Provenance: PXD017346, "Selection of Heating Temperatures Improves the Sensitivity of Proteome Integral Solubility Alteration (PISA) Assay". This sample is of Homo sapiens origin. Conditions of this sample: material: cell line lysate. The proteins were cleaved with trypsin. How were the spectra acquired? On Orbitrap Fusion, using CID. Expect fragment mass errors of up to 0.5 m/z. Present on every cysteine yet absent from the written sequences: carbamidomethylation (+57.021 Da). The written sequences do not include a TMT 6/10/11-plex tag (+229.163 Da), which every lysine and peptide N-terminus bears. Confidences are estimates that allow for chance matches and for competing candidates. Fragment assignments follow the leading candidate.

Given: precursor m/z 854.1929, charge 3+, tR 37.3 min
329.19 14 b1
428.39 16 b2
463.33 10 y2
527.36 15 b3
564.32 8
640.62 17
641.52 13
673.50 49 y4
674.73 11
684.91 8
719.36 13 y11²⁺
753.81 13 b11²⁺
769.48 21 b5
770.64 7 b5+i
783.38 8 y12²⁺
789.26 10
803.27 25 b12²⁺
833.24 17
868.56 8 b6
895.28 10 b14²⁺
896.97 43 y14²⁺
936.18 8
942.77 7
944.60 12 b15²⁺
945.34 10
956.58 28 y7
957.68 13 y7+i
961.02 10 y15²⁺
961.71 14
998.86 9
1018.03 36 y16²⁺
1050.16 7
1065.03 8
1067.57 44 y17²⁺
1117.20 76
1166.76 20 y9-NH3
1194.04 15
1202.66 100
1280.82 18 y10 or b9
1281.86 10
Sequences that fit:
1. VVVLEVQQRPQVPSVPISK, probability 0.99
PTMs: only the fixed ones
Precursor error: +2.0 ppm
Explained intensity: 55%
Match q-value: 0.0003
Species: Homo sapiens
Neutral mass: 2559.557 Da
Stretches of unproven order: R9-Q11, P13-S14, P16-I17, S18-K19